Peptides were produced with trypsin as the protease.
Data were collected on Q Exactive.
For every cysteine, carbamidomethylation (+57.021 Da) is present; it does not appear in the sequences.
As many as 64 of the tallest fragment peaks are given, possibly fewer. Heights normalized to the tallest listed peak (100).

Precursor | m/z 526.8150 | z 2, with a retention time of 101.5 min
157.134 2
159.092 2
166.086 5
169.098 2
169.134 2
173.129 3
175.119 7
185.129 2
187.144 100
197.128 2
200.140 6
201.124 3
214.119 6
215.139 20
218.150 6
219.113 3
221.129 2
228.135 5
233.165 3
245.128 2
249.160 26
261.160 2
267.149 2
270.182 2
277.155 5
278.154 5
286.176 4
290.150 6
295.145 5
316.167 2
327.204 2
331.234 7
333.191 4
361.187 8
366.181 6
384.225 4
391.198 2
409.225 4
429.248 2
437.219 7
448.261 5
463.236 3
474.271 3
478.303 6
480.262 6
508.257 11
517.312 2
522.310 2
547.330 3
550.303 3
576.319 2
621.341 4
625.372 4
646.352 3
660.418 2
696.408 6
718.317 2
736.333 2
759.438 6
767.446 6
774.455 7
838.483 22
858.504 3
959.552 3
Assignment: TIAAAFFIAK [high]
Mods: none; Calculated monoisotopic mass: 1051.6066 Da; Share of listed intensity explained: 62%; Observed mass: 1051.615 Da; Residues whose order the peaks leave open: T1-I2, A9-K10
Interpreted peaks:
157.134 2 int(IA-28)
159.092 2 ?
166.086 5 ?
169.098 2 ?
169.134 2 ?
173.129 3 ?
175.119 7 ?
185.129 2 int(IA)
187.144 100 a(2)
197.128 2 b(2)-18
200.140 6 y(2)-18
201.124 3 y(2)-17
214.119 6 int(AAA)
215.139 20 b(2)
218.150 6 y(2)
219.113 3 int(AF)
221.129 2 ?
228.135 5 ?
233.165 3 int(FI-28)
245.128 2 ?
249.160 26 ?
261.160 2 int(FI)
267.149 2 int(FF-28)
270.182 2 ?
277.155 5 ?
278.154 5 ?
286.176 4 b(3)
290.150 6 int(AAF)
295.145 5 int(FF)
316.167 2 ?
327.204 2 int(IAAA)
331.234 7 y(3)
333.191 4 ?
361.187 8 int(AAAF)
366.181 6 int(AFF)
384.225 4 y(7)^2
391.198 2 ?
409.225 4 ?
429.248 2 ?
437.219 7 int(AAFF)
448.261 5 ?
463.236 3 ?
474.271 3 ?
478.303 6 y(4)
480.262 6 ?
508.257 11 ?
517.312 2 ?
522.310 2 ?
547.330 3 ?
550.303 3 ?
576.319 2 ?
621.341 4 ?
625.372 4 y(5)
646.352 3 ?
660.418 2 ?
696.408 6 y(6)
718.317 2 ?
736.333 2 ?
759.438 6 ?
767.446 6 y(7)
774.455 7 ?
838.483 22 y(8)
858.504 3 ?
959.552 3 ?